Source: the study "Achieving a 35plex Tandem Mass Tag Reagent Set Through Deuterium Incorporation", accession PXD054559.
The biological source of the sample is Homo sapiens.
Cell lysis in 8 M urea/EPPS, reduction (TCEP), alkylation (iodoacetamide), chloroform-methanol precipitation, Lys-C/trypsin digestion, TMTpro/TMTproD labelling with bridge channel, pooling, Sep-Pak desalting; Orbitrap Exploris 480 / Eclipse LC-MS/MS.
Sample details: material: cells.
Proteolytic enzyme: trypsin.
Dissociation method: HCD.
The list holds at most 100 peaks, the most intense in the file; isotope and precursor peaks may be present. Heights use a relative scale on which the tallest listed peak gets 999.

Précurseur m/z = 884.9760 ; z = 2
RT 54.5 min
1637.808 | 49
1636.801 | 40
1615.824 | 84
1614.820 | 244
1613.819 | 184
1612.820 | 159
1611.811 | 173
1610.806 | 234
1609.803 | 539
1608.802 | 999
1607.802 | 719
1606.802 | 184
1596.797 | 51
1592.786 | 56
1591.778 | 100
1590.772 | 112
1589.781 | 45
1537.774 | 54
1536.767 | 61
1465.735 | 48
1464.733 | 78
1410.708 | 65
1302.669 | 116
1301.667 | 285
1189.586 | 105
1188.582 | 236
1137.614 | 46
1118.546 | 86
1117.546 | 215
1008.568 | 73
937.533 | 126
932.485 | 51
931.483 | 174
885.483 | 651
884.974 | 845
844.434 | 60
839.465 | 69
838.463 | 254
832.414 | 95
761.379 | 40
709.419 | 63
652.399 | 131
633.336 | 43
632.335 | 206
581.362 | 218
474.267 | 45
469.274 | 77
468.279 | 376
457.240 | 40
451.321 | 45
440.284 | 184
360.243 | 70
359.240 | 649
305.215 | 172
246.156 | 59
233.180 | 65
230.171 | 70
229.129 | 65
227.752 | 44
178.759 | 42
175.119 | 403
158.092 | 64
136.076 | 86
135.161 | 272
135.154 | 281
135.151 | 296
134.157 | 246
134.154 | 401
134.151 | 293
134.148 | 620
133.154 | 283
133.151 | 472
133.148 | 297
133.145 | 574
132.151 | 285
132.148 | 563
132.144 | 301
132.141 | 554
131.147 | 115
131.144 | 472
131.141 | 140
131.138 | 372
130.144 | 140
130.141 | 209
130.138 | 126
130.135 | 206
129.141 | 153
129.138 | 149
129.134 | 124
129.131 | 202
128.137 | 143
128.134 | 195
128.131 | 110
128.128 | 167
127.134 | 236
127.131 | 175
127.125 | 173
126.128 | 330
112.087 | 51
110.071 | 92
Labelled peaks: 175.119 y_1 +R, 246.156 y_2 +A, 359.240 y_3 +I, 474.267 y_4 +D, 632.335 y_6 +SA, 761.379 y_7 +E, 832.414 y_8 +A, 931.483 y_9 +V, 1117.546 y_11 +GE, 1188.582 y_12 +A, 1301.667 y_13 +L, 468.279 b_1 +[TMTpro]-Y, 581.362 b_2 +L, 652.399 b_3 +A, 709.419 b_4 +G, 838.463 b_5 +E, 937.533 b_6 +V, 1008.568 b_7 +A, 1137.614 b_8 +E, 1410.708 b_11 +SAD, 158.092 y_1-NH3, 229.129 y_2-NH3, 457.240 y_4-NH3, 440.284 a_1, 884.974 p^2+, 112.087 Imm-R-NH3, 136.076 Imm-Y, 305.215 cleaved tag, 126.128 reporter, 127.125 reporter, 127.131 reporter, 127.134 reporter, 128.128 reporter, 128.131 reporter, 128.134 reporter, 128.137 reporter, 129.131 reporter, 129.134 reporter, 129.138 reporter, 129.141 reporter, 130.135 reporter, 130.138 reporter, 130.141 reporter, 130.144 reporter, 131.138 reporter, 131.141 reporter, 131.144 reporter, 131.147 reporter, 132.141 reporter, 132.144 reporter, 132.148 reporter, 132.151 reporter, 133.145 reporter, 133.148 reporter, 133.151 reporter, 133.154 reporter, 134.148 reporter, 134.151 reporter, 134.154 reporter, 134.157 reporter, 135.151 reporter, 135.154 reporter, 135.161 reporter, 360.243 y_3 isotope, 633.336 y_6 isotope, 839.465 b_5 isotope, 885.483 p^2+ isotope, 932.485 y_9 isotope, 1118.546 y_11 isotope, 1189.586 y_12 isotope, 1302.669 y_13 isotope
Best match: [TMTpro]-YLAGEVAESADIAR (secure)
PTMs: a TMTpro tag on the N-terminus
Theoretical neutral mass: 1767.9328 Da
Share of listed intensity explained: 77%
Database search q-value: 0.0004
Protein: SAC3 domain-containing protein 1 (SAC3D1, A6NKF1)
Position in protein: 127-140